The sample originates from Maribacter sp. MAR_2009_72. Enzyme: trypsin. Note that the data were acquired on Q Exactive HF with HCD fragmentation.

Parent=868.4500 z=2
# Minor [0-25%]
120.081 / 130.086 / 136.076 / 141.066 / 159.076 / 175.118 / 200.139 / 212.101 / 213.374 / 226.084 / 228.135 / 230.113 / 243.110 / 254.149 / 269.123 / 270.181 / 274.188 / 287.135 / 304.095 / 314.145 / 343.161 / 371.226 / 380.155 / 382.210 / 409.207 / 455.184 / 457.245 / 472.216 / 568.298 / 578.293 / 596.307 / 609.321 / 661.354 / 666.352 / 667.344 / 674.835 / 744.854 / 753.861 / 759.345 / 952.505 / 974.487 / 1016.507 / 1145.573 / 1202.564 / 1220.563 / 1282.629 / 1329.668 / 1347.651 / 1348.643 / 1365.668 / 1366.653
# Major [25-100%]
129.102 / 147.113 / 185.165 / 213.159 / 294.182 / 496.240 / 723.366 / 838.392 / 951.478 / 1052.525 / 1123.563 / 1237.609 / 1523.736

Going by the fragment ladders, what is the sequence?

The 2+ precursor at m/z 868.4500 corresponds to a neutral mass of 1734.885 Da.

y series, C-terminal residue first, counted from water plus a proton (19.018):
y1 147.113: +128.095 = K
y2 294.182: +147.069 = F
y3 409.207: +115.025 = D
y4 496.240: +87.033 = S
y5 609.321: +113.081 = L/I
y6 723.366: +114.045 = N
y7 838.392: +115.026 = D
y8 951.478: +113.086 = L/I
y9 1052.525: +101.047 = T
y10 1123.563: +71.038 = A
y11 1237.609: +114.046 = N
y12 1365.668: +128.059 = Q
y14 1523.736: +158.068 = maybe A + S, or G + T; order not shown
Delta mass, final y ion to intact peptide (MH+): 212.16 = maybe L/I + V; order not shown

b series, N-terminal end first, starting from the mass of a proton (1.007):
b2 213.159: +212.152 = maybe L/I + V; order not shown
b3 270.181: +57.022 = G
b4 371.226: +101.045 = T

So far the sequence reads [gap 212.152]GTQNATLDNLSDFK, with masses in place of the unread parts. Mass does not tell L from I, so L stands for either.

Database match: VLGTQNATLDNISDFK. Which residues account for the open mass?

VL weighs 212.152, for the gap of 212.152.
Whole peptide: calculated 1734.879 Da, measured 1734.885.

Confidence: 99%
Assignments: 147.11 y1, 294.18 y2, 409.21 y3, 496.24 y4, 609.32 y5, 723.37 y6, 838.39 y7, 951.48 y8, 1052.53 y9, 1123.56 y10, 1237.61 y11, 1365.67 y12, 1523.74 y14, 213.16 b2, 270.18 b3, 371.23 b4, 129.10 y1-H2O, 130.09 y1-NH3, 1347.65 y12-H2O, 1348.64 y12-NH3, 753.86 y14-NH3++, 596.31 b6-NH3, 666.35 b7-H2O, 667.34 b7-NH3, 185.17 a2, 141.07 internal-GT-H2O, 159.08 internal-GT, 200.14 internal-NI-CO, 212.10 internal-TQ-H2O, 228.14 internal-NI, 230.11 internal-TQ, 243.11 internal-QN, 269.12 internal-GTQ-H2O, 287.14 internal-GTQ, 314.15 internal-QNA, 343.16 internal-LDN, 120.08 immonium F